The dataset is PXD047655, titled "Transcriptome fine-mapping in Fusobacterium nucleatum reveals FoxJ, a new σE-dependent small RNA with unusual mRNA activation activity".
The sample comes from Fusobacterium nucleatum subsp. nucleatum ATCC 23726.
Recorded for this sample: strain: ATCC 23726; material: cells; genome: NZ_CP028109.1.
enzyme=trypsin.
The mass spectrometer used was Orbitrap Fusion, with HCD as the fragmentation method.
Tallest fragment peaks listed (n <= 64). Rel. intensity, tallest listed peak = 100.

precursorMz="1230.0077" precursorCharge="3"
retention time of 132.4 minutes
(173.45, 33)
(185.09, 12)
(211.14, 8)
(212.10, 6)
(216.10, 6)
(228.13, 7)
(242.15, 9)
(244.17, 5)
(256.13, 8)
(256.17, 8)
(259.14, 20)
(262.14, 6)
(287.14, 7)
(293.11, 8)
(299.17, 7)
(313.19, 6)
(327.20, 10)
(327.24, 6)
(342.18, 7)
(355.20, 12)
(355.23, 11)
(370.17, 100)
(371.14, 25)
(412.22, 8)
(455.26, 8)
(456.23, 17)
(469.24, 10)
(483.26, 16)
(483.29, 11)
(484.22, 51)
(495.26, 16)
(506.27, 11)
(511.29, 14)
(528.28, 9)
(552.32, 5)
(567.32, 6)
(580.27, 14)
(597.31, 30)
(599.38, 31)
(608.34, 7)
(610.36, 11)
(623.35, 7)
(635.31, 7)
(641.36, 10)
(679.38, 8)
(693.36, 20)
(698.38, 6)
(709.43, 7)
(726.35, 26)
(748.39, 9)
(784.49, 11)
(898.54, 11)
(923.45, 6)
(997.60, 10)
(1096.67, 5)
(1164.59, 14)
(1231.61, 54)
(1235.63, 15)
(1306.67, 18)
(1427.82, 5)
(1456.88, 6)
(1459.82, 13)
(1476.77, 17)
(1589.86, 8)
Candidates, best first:
* [-17.0265]-QVPSGQLPSAVGVVVQNTGTAAAIYEAVVNGKPLIEK (confidence 0.60)
Measured neutral mass: 3687.001 Da
Explained peaks:
(173.45, 33) ?
(185.09, 12) ?
(211.14, 8) ?
(212.10, 6) ?
(216.10, 6) ?
(228.13, 7) ?
(242.15, 9) ?
(244.17, 5) ?
(256.13, 8) ?
(256.17, 8) ?
(259.14, 20) ?
(262.14, 6) ?
(287.14, 7) ?
(293.11, 8) ?
(299.17, 7) ?
(313.19, 6) ?
(327.20, 10) ?
(327.24, 6) ?
(342.18, 7) ?
(355.20, 12) ?
(355.23, 11) y6-H2O++
(370.17, 100) ?
(371.14, 25) ?
(412.22, 8) ?
(455.26, 8) ?
(456.23, 17) ?
(469.24, 10) ?
(483.26, 16) ?
(483.29, 11) ?
(484.22, 51) ?
(495.26, 16) ?
(506.27, 11) ?
(511.29, 14) ?
(528.28, 9) ?
(552.32, 5) ?
(567.32, 6) ?
(580.27, 14) b6+
(597.31, 30) ?
(599.38, 31) y5+
(608.34, 7) ?
(610.36, 11) ?
(623.35, 7) ?
(635.31, 7) ?
(641.36, 10) ?
(679.38, 8) ?
(693.36, 20) b7+
(698.38, 6) ?
(709.43, 7) ?
(726.35, 26) ?
(748.39, 9) ?
(784.49, 11) y7+
(898.54, 11) y8+
(923.45, 6) ?
(997.60, 10) y9+
(1096.67, 5) y10+
(1164.59, 14) ?
(1231.61, 54) ?
(1235.63, 15) ?
(1306.67, 18) ?
(1427.82, 5) ?
(1456.88, 6) ?
(1459.82, 13) y13+
(1476.77, 17) ?
(1589.86, 8) ?